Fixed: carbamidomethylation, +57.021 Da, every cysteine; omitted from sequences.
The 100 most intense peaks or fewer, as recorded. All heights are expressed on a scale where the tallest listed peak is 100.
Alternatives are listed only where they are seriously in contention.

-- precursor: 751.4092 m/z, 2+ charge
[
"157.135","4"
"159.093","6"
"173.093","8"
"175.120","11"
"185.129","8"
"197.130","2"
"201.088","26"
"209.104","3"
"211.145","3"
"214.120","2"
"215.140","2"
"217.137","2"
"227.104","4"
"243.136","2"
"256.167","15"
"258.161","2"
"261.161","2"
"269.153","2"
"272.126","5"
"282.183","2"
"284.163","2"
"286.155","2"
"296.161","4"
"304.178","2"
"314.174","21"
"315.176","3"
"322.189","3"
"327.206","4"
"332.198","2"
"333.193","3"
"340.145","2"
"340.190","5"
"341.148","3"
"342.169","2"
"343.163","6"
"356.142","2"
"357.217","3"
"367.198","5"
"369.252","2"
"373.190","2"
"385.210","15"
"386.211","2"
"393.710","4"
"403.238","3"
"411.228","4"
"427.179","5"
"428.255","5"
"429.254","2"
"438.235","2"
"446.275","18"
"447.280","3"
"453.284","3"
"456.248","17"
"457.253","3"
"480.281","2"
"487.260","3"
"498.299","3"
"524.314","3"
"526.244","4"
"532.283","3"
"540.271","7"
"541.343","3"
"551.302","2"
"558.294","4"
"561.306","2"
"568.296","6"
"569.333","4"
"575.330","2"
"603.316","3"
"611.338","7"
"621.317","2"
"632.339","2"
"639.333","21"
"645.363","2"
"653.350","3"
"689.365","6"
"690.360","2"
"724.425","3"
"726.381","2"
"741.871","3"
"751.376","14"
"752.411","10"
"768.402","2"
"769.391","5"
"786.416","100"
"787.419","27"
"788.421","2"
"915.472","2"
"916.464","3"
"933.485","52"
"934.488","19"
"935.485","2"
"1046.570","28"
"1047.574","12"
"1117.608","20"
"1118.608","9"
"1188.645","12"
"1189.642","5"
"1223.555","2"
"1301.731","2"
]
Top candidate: AELAALFPGADLSAR, probability 99%
Formula: C67H108N18O21
Theoretical neutral mass: 1500.7936 Da
Error: +6.8 ppm
Precursor neutral mass: 1500.804 Da
Stretches of unproven order: A1-E2, S13-A14
Assigned peaks:
int(LA-CO) 157.135
a_2 173.093
y_1 175.120
int(LA) 185.129
b_2 201.088
int(EL-CO) 215.140
int(EL) 243.136
int(LAA) 256.167
int(LF) 261.161
b_3-H2O 296.161
b_3 314.174
b_3 iso1 315.176
int(ALF) 332.198
y_3 333.193
int(PGAD) 341.148
a_4 357.217
b_4-H2O 367.198
int(LAAL) 369.252
int(FPGA) 373.190
b_4 385.210
b_4 iso1 386.211
y_8^2 393.710
int(AALF) 403.238
a_5 428.255
int(ALFP) 429.254
b_5-H2O 438.235
y_4 446.275
y_4 iso1 447.280
b_5 456.248
b_5 iso1 457.253
y_5 561.306
b_6 569.333
y_6 632.339
y_7 689.365
y_8-H2O 768.402
y_8-NH3 769.391
y_8 786.416
y_8 iso1 787.419
y_8 iso2 788.421
y_9-H2O 915.472
y_9-NH3 916.464
y_9 933.485
y_9 iso1 934.488
y_9 iso2 935.485
y_10 1046.570
y_10 iso1 1047.574
y_11 1117.608
y_11 iso1 1118.608
y_12 1188.645
y_12 iso1 1189.642
y_13 1301.731

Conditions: Species sampled: Bombyx mori. Recorded for this sample: material: whole animal; time: egg, freshly laid (white); stage: egg. The sample was digested using trypsin. The measurements used Orbitrap Exploris 480 as the mass spectrometer and HCD for fragmentation.